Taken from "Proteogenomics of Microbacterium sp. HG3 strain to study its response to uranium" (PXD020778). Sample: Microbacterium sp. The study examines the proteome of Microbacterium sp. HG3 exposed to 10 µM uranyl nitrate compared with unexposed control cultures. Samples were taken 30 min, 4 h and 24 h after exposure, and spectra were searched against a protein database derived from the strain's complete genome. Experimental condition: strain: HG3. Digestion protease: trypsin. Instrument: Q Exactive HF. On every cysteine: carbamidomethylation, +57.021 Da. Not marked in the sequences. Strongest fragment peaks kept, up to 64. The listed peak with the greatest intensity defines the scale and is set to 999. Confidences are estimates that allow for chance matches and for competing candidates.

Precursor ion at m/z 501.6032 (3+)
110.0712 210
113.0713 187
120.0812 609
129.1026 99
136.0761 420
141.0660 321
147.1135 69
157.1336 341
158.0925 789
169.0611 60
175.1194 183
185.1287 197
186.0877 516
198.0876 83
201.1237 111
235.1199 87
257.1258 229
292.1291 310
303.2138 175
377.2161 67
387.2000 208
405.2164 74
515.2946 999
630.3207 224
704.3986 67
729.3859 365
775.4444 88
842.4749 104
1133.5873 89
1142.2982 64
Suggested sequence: NAAISGFIVDPDRK (confidence 99%)
Modified residues: none | Formula: C66H107N19O21 | Explained intensity: 73% | Neutral mass: 1501.788 Da | Stretches of unproven order: N1-A2, S5-F7, P11-D12
Fragment annotation: 147.1135 is y1 +K, 303.2138 is y2 +R, 515.2946 is y4 +PD, 630.3207 is y5 +D, 729.3859 is y6 +V, 842.4749 is y7 +I, 1133.5873 is y10 +SGF, 186.0877 is b2 +NA, 257.1258 is b3 +A, 129.1026 is y1-18, 169.0611 is b2-17, 158.0925 is a2, 157.1336 is internal-AI-28, 185.1287 is internal-AI, 201.1237 is internal-IS, 292.1291 is internal-SGF, 405.2164 is internal-ISGF, 120.0812 is imm. F